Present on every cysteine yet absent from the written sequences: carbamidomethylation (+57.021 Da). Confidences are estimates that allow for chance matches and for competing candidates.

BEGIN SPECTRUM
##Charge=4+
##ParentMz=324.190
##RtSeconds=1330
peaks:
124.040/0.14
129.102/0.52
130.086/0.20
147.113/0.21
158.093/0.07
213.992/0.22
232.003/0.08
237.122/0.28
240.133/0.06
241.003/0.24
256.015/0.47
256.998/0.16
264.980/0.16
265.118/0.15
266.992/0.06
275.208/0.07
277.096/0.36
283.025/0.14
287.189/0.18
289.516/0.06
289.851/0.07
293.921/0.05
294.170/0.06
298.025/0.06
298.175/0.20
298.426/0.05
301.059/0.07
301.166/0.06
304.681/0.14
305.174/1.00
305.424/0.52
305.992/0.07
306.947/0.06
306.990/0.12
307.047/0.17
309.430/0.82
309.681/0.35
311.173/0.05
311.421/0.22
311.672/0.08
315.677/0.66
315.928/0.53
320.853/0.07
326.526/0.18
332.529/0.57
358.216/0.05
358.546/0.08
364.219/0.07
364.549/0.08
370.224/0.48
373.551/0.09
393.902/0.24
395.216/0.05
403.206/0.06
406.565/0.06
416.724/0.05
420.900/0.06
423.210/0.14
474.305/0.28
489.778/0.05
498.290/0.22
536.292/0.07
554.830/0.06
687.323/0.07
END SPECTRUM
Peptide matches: {"NALERHVAQKK": "99%"}
Molecular formula: C55H96N20O16 | Taxon: Homo sapiens | Residues the ladder does not order: R5-H6, A8-Q9
Annotated peaks: [(332.529, "y8+++"), (129.102, "y1-H2O"), (370.224, "y9+++"), (474.305, "y4"), (393.902, "y10+++"), (498.290, "y8++"), (147.113, "y1"), (130.086, "y1-NH3"), (287.189, "y5++"), (423.210, "internal ERH"), (275.208, "y2"), (158.093, "a2"), (536.292, "internal LERH"), (554.830, "y9++"), (289.516, "y7+++"), (489.778, "y8-NH3++")]

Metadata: The sample is from Homo sapiens. Digest: trypsin. Precursors were fragmented using HCD.